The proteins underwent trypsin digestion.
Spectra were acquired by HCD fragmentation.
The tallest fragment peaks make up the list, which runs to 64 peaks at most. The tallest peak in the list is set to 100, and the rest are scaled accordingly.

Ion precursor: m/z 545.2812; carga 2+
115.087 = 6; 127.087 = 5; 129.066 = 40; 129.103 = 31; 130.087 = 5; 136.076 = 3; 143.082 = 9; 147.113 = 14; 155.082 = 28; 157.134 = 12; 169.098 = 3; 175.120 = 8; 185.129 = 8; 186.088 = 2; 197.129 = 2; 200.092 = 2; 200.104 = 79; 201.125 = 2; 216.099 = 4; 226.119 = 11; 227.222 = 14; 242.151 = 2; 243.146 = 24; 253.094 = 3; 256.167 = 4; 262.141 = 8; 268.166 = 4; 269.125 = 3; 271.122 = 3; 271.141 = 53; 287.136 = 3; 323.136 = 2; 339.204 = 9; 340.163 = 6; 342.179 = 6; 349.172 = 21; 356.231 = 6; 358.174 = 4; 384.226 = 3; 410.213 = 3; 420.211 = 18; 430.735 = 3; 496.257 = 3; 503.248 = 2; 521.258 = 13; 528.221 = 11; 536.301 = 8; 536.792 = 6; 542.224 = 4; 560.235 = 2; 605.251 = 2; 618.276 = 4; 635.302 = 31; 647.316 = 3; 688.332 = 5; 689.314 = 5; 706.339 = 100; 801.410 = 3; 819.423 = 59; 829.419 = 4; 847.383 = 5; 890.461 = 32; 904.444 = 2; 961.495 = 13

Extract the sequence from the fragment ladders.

The neutral mass calculated from the precursor m/z 545.2812 and charge 2+ is 1088.548 Da.

Reading the y ions from the C-terminus, with water plus a proton (19.018) as the start:
y1 147.113: +128.095 = K
y2 262.141: +115.028 = D
y3 349.172: +87.031 = S
y4 420.211: +71.039 = A
y5 521.258: +101.047 = T
y6 635.302: +114.044 = N
y7 706.339: +71.037 = A
y8 819.423: +113.084 = L/I
y9 890.461: +71.038 = A
y10 961.495: +71.034 = A
How far from the last y ion to MH+? 128.06 = a gap consistent with Q, or A + G

b-ion series, N-terminus onward, starting at 1.007 (a proton):
b ion 129.066: +128.059 = a gap consistent with Q, or A + G
b ion 200.104: +71.038 = A
b ion 271.141: +71.037 = A
b ion 384.226: +113.085 = L/I

From these steps alone: {128.059}AALANTASDK. L stands for leucine or isoleucine, which have the same mass.

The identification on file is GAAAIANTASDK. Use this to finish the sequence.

GA weighs 128.059, for the gap of 128.059.
Calculated mass 1088.546 Da; observed 1088.548 Da.

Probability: 99%
Annotation: y1 = 147.113; y2 = 262.141; y3 = 349.172; y4 = 420.211; y5 = 521.258; y6 = 635.302; y7 = 706.339; y8 = 819.423; y8^2 = 410.213; y9 = 890.461; y10 = 961.495; b2 = 129.066; b3 = 200.104; b4 = 271.141; b5 = 384.226; y1-18 = 129.103; y1-17 = 130.087; y5-18 = 503.248; y6-17 = 618.276; y7-18 = 688.332; y7-17 = 689.314; y8-18 = 801.410; a4 = 243.146; a5 = 356.231; int. AA-28 = 115.087; int. AA = 143.082; int. AI-28 = 157.134; int. AI = 185.129; int. AN = 186.088; int. NT = 216.099; int. AAI = 256.167; int. ANT-18 = 269.125; int. ANT = 287.136; int. ANTA = 358.174